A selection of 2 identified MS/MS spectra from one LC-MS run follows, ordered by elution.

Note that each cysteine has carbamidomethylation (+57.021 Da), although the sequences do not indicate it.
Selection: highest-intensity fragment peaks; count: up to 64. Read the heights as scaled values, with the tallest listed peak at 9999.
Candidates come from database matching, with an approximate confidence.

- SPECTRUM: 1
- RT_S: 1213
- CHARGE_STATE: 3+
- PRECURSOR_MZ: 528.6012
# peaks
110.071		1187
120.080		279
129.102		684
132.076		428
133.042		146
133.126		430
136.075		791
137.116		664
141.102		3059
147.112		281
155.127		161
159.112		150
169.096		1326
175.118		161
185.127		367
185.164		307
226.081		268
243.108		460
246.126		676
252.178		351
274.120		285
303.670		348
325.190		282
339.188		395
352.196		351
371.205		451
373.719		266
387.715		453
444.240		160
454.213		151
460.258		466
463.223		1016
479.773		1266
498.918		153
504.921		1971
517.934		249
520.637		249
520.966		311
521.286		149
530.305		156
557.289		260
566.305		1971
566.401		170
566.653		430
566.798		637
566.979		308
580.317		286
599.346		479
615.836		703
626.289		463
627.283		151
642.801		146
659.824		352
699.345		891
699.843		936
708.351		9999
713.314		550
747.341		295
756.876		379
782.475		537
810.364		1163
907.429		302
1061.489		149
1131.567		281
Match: APPTRGPPPSYGGSSR (prob. 99%)
Modifications: none
Backbone bonds with an ion: 11 of 15
From protein: RNA-binding motif protein, X chromosome (RBMX, P38159)
Residues the ladder does not order: T4-R5, G12-S15
Labelled peaks: 708.351 y_14^2+, 141.102 a_2, 504.921 y_15^3+, 169.096 b_2, 810.364 y_8, 463.223 y_5, 699.843 y_14-17^2+, 699.345 y_14-18^2+, 136.075 Y immonium, 713.314 y_7, 626.289 y_6, 387.715 b_8^2+, 339.188 b_7^2+, 756.876 y_15^2+, 659.824 y_13^2+, 907.429 y_9, 580.317 b_6, 175.118 y_1, 454.213 y_9^2+, 1061.489 y_11

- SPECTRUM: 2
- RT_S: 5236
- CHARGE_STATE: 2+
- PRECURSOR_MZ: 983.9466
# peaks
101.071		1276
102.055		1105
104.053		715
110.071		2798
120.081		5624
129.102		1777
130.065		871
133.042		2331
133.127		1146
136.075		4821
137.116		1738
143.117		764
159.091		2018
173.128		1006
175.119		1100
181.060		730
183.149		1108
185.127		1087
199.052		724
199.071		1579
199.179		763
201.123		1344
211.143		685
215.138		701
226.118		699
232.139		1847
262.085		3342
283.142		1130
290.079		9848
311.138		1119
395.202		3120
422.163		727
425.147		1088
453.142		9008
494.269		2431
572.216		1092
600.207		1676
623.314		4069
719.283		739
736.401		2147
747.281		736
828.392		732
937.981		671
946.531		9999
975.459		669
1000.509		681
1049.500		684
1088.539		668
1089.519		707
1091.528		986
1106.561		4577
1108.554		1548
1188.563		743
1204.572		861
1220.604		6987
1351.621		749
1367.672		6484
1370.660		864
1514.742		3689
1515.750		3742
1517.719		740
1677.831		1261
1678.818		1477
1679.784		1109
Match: CEYFFNCPIIEVYGR (prob. 99%)
Modifications: only the fixed ones
Backbone bonds with an ion: 12 of 14
From protein: ATP-dependent RNA helicase A (DHX9, Q08211)
Residues the ladder does not order: C1-E2, P8-I9
Labelled peaks: 946.531 y_8, 290.079 b_2, 453.142 b_3, 1220.604 y_10, 1367.672 y_11, 120.081 F immonium, 136.075 Y immonium, 1106.561 y_9, 623.314 y_5, 1515.750 y_12 13C, 1514.742 y_12, 262.085 a_2, 395.202 y_3, 494.269 y_4, 133.042 a_1, 736.401 y_6, 232.139 y_2, 600.207 b_4, 283.142 int(YF-28), 311.138 int(YF), 183.149 int(PI-28), 102.055 E immonium, 175.119 y_1, 572.216 a_4, 425.147 a_3, 719.283 a_5, 747.281 b_5, 211.143 int(PI), 1088.539 y_9-18

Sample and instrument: The analysed material came from Homo sapiens. The study asks which proteins lenalidomide targets for ubiquitination and degradation in myeloid cells relevant to del(5q) myelodysplastic syndrome. Triplex SILAC-labelled cells treated with DMSO or lenalidomide at several doses were mixed and analysed both after diGly (K-ε-GG) ubiquitin remnant enrichment and at the whole proteome level, each with two label-swapped replicates and basic reversed-phase fractionation. Peptides were fragmented with HCD.